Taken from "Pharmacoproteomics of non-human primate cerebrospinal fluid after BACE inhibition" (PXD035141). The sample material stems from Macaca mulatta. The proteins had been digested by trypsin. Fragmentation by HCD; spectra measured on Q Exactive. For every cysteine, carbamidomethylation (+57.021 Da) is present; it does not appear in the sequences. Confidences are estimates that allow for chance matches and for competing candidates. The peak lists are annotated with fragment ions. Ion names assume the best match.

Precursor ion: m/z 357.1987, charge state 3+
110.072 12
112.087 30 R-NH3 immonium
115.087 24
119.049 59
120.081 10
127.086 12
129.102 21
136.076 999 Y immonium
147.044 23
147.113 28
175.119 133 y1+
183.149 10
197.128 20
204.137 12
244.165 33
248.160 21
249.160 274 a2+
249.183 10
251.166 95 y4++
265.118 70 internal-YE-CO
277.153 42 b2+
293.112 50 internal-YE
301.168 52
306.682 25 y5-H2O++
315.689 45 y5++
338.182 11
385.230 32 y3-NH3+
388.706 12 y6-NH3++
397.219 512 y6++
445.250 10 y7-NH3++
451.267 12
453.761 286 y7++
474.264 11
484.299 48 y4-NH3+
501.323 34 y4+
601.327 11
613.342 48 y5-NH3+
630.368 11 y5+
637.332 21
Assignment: YLYEVARR
How sure: firm, 99%
Molecular formula: C49H76N14O13
Intensity explained: 87%
Backbone bonds with an ion: 5 of 7
Residues the ladder does not order: V5-R7